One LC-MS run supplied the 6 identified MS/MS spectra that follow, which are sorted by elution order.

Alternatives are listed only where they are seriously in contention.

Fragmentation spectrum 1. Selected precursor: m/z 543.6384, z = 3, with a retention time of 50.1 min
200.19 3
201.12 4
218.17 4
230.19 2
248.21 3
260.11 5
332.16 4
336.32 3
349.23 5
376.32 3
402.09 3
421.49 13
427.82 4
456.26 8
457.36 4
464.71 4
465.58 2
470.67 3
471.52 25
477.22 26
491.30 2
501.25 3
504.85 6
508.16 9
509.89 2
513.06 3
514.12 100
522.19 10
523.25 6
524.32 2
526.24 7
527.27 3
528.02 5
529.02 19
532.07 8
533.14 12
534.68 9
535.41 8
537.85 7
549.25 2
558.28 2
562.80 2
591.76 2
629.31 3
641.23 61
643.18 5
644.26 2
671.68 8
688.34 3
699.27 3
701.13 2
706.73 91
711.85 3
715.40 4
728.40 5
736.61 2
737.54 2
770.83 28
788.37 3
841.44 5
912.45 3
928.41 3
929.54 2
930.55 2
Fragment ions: 514.12 b11+++; 706.73 b10++; 641.23 b9++; 770.83 b11++; 421.49 b5++; 535.41 y9-H2O++; 349.23 y3; 218.17 y2; 788.37 y7
Interpretation: [TMT6plex]-LQAEK[Acetyl]SRPVMQA [confident, 99%]
PTMs: a TMT 6/10/11-plex tag on the N-terminus and acetylation on K5 | Theoretical neutral mass: 1627.8919 Da | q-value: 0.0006

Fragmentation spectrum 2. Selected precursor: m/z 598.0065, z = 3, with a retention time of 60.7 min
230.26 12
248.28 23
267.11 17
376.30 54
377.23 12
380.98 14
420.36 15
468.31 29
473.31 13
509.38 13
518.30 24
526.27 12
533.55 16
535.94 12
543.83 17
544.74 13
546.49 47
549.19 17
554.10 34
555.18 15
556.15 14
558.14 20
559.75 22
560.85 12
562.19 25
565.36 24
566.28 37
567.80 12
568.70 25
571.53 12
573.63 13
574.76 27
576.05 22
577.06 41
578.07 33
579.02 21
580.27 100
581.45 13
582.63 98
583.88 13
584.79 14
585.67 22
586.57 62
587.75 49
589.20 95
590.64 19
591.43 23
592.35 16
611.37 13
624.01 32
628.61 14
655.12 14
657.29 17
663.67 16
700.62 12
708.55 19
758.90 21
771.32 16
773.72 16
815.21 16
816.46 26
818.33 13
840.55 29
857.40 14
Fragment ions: 376.30 y1; 546.49 y2; 624.01 b9++; 468.31 y5++; 543.83 b8++; 657.29 b4; 857.40 b6; 377.23 y1 isotope; 526.27 b3-H2O
Interpretation: [TMT6plex]-INSITVDNC[Carbamidomethyl]K[Acetyl]K[TMT6plex] [confident, 99%]
PTMs: a TMT 6/10/11-plex tag on the N-terminus, carbamidomethylation on C9, acetylation on K10 and a TMT 6/10/11-plex tag on K11 | Theoretical neutral mass: 1790.9966 Da | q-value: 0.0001

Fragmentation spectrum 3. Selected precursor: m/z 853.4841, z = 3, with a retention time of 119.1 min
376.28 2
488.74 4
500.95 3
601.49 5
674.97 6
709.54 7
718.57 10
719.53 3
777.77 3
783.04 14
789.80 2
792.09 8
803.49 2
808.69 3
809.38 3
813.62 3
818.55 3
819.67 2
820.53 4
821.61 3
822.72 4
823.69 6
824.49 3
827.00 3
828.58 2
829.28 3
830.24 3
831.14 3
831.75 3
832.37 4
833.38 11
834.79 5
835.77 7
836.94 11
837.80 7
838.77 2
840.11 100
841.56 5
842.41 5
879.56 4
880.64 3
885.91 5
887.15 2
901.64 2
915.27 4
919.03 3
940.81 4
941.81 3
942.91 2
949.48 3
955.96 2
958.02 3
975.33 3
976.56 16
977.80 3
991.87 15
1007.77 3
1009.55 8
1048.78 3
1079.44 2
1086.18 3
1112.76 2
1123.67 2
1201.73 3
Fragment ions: 840.11 b11++; 976.56 y6; 783.04 b10-H2O++; 718.57 b9++; 792.09 b10++; 1201.73 b7; 1123.67 y7; 376.28 y1; 803.49 y11++
Interpretation: [TMT6plex]-K[TMT6plex]LPVGFTFSFPC[Carbamidomethyl]QQSK[TMT6plex] [confident, 99%]
PTMs: a TMT 6/10/11-plex tag on the N-terminus, a TMT 6/10/11-plex tag on K1, carbamidomethylation on C12 and a TMT 6/10/11-plex tag on K16 | Theoretical neutral mass: 2557.4335 Da | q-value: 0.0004

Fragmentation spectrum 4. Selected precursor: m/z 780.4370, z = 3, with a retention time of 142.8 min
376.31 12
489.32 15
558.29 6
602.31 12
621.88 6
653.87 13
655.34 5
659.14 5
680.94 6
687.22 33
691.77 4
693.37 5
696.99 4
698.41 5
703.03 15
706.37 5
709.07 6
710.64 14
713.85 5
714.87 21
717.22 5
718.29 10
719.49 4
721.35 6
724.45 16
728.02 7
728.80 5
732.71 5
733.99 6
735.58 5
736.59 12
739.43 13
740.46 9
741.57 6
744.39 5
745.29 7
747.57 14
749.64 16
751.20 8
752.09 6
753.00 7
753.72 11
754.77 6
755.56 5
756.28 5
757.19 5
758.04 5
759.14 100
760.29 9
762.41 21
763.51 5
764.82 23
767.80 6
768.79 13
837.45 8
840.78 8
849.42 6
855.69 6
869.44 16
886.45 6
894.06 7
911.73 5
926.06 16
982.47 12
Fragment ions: 869.44 b12++ or y5-NH3; 926.06 b13++; 489.32 y2; 653.87 b9++; 739.43 y4; 602.31 y3; 376.31 y1; 982.47 b14++; 718.29 b10-H2O++; 886.45 y5; 558.29 b3; 655.34 b4
Interpretation: [TMT6plex]-NLTPM[Oxidation]NYNIFFHLLK[TMT6plex] [fairly confident, 90%]
PTMs: a TMT 6/10/11-plex tag on the N-terminus, oxidation on M5 and a TMT 6/10/11-plex tag on K15 | Theoretical neutral mass: 2338.2913 Da | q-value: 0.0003

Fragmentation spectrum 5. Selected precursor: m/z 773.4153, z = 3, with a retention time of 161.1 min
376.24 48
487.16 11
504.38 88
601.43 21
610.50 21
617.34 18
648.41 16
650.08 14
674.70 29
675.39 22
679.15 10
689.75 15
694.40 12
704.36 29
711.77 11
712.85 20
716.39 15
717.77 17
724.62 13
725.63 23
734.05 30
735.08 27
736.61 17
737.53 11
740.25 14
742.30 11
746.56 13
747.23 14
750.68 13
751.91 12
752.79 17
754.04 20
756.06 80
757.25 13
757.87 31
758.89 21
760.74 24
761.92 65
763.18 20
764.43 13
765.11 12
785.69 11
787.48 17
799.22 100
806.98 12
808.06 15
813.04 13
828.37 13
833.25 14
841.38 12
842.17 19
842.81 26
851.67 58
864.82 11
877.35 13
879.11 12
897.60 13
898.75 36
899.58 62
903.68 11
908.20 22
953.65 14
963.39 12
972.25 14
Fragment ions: 504.38 y2; 851.67 b13++ or y5; 376.24 y1; 704.36 y4; 908.20 b14++; 610.50 b9++; 617.34 y3; 808.06 b12++; 750.68 y10++
Interpretation: [TMT6plex]-EASNMGWLTFTFSLQK[TMT6plex] [fairly confident, 90%]
PTMs: a TMT 6/10/11-plex tag on the N-terminus and a TMT 6/10/11-plex tag on K16 | Theoretical neutral mass: 2317.2182 Da | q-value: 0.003

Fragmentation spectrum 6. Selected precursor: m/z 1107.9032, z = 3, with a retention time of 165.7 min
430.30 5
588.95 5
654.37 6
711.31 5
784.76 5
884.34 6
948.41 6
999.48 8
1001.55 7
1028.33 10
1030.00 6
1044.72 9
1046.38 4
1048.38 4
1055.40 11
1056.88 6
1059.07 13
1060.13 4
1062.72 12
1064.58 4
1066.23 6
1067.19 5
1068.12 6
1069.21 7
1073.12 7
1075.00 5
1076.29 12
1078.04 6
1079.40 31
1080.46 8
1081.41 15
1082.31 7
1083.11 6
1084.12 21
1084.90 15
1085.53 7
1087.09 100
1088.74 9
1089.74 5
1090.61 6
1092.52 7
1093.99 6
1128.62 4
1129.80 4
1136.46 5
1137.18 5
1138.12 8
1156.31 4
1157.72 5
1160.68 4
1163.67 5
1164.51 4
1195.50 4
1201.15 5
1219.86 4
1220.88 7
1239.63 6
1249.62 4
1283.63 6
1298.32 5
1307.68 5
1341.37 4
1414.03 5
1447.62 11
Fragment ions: 1055.40 y19-H2O++; 1028.33 b17-H2O++; 1138.12 y20++; 999.48 y9; 1283.63 b21++; 884.34 y8; 1307.68 b10; 430.30 y4; 1136.46 y10; 1064.58 y19++; 1219.86 b20++; 1249.62 y11
Interpretation: [TMT6plex]-SVDVTNTTFLLM[Oxidation]AASIYLHDQNPDAALR [fairly confident, 90%]
PTMs: a TMT 6/10/11-plex tag on the N-terminus and oxidation on M12 | Theoretical neutral mass: 3320.6914 Da | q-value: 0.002

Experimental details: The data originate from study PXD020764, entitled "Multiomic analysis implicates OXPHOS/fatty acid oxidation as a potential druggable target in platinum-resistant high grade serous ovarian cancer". The material is from Homo sapiens. Cell lysates digested, acetyl-lysine peptides enriched with an antibody, TMT-10plex labelled with a pooled bridge channel, analysed by LC-MS/MS on an Orbitrap Fusion. The sample: material: cells; health: high grade serous ovarian cancer; extract: acetyl-lysine peptide enrichment (acetylome); multiplexed conditions: cell line pairs (platinum-sensitive and resistant), carboplatin 8 h, 24 h or vehicle, plus bridge channel. Enzymatic digestion was performed using trypsin. Spectra were recorded on Orbitrap Fusion using CID fragmentation. MS2 resolution: low (0.5 m/z tolerance).